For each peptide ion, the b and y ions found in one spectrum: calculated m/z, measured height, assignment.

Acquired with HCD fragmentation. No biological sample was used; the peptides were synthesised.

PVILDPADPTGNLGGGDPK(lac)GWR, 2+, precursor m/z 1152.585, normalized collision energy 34
175.119=12 y1
197.128=72 b2
310.213=46 b3
418.220=6 y3
423.297=9 b4
538.324=30 b5
706.413=2 b7
715.389=100 y5
821.440=7 b8
883.926=6 y17++
944.458=7 y8
1001.480=18 y9
1114.564=7 y10
1228.607=5 y11
1285.628=10 y12
1386.676=3 y13
1483.729=65 y14
1589.781=2 b17
1598.756=3 y15
1766.846=23 y17
1881.873=4 y18

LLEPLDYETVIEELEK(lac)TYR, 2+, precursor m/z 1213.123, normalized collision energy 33
175.119=45 y1
227.175=43 b2
338.182=17 y2
356.218=9 b3
439.230=13 y3
453.271=7 b4
639.346=39 y4
768.389=23 y5
881.473=29 y6
1010.515=43 y7
1139.558=67 y8
1173.604=7 b10
1252.642=100 y9
1351.710=60 y10
1452.758=74 y11
1581.801=39 y12
1744.864=33 y13
1859.891=22 y14

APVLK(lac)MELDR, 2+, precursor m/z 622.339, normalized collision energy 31
169.097=81 b2
175.119=49 y1
268.166=42 b3
290.146=9 y2
332.160=2 y5++
381.250=12 b4
403.230=21 y3
432.218=3 y6++
488.760=8 y7++
532.273=18 y4
538.294=5 y8++
581.366=8 b5
586.821=44 y9++
663.313=62 y5
841.449=1 b7
863.429=79 y6
976.513=100 y7
1075.582=43 y8
1172.634=4 y9

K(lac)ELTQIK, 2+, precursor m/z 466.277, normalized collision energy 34
147.113=41 y1
260.197=35 y2
301.697=1 y5++
330.166=54 b2
388.255=17 y3
443.250=29 b3
489.303=49 y4
544.298=9 b4
602.387=100 y5
672.356=7 b5
731.430=74 y6
785.440=1 b6

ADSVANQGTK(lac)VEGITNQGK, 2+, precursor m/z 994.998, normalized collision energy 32
147.113=10 y1
187.071=12 b2
204.134=35 y2
274.103=51 b3
332.193=5 y3
373.172=43 b4
444.209=12 b5
446.236=49 y4
473.254=5 y9++
547.283=100 y5
558.252=14 b6
660.367=13 y6
665.318=1 b13++
686.310=10 b7
717.389=91 y7
743.332=10 b8
808.916=4 y15++
829.405=11 b16++
846.432=86 y8
893.434=3 b17++
945.500=31 y9

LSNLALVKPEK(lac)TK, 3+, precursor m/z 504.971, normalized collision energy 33
147.113=11 y1
201.123=15 b2
248.160=8 y2
315.166=30 b3
337.690=5 y5++
401.737=10 y6++
428.250=3 b4
448.277=12 y3
451.271=4 y7++
499.287=10 b5
507.813=11 y8++
543.332=32 y9++
577.319=4 y4
599.874=14 y10++
656.895=16 y11++
674.372=100 y5
683.901=1 b12++
700.411=39 y12++
802.467=48 y6
901.535=39 y7
1014.619=30 y8
1085.656=24 y9
1198.741=3 y10

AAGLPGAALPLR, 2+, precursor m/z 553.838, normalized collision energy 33
143.081=7 b2
175.119=12 y1
200.103=36 b3
313.187=5 b4
385.256=7 y3
397.748=27 y8++
410.240=3 b5
498.340=5 y4
569.377=6 y5
640.414=6 y6
697.436=17 y7
794.488=100 y8
964.594=3 y10

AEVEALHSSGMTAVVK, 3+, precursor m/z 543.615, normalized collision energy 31
147.113=48 y1
173.128=37 y3++
201.087=100 b2
246.181=29 y2
259.171=2 y5++
300.155=31 b3
345.250=7 y3
416.287=2 y4
429.198=7 b4
508.763=38 y10++
517.334=8 y5
565.305=13 y11++
600.824=12 y12++
607.280=5 b12++
648.375=3 y6
665.345=21 y13++
705.396=6 y7
714.879=56 y14++
779.401=4 y15++
792.428=10 y8
837.410=1 b8
879.460=35 y9
1016.519=16 y10
1129.603=5 y11
1200.641=2 y12

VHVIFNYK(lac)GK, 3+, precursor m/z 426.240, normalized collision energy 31
147.113=38 y1
202.629=2 y3++
204.134=61 y2
225.147=5 b4++
237.135=56 b2
336.203=100 b3
341.182=5 y5++
404.250=75 y3
414.716=1 y6++
449.287=50 b4
567.314=46 y4
596.355=32 b5
681.357=26 y5
710.398=10 b6
873.462=21 b7

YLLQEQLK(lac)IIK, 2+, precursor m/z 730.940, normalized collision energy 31
147.113=90 y1
260.197=16 y2
277.155=100 b2
373.281=16 y3
390.239=16 b3
472.295=1 y7++
536.324=6 y8++
573.397=17 y4
592.866=2 y9++
647.340=17 b5
686.481=10 y5
775.398=2 b6
814.540=17 y6
888.483=1 b7
943.582=38 y7
1071.641=53 y8
1184.725=38 y9
1297.809=2 y10

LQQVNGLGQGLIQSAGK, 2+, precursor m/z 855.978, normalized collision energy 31
147.113=100 y1
204.134=31 y2
242.150=99 b2
275.171=20 y3
362.203=31 y4
370.208=56 b3
469.277=17 b4
490.262=28 y5
603.346=15 y6
640.341=4 b6
716.430=6 y7
735.407=8 y15++
773.452=21 y8
901.510=6 y9
958.532=31 y10
1071.616=6 y11
1128.637=21 y12
1242.680=38 y13

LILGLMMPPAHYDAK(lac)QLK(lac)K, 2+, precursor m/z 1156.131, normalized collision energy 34
147.113=11 y1
227.175=32 b2
347.229=32 y2
397.281=51 b4
510.365=27 b5
641.405=49 b6
770.412=46 y12++
859.525=22 y6
974.552=17 y7
1137.615=16 y8
1174.647=21 b11
1274.674=18 y9
1539.817=100 y12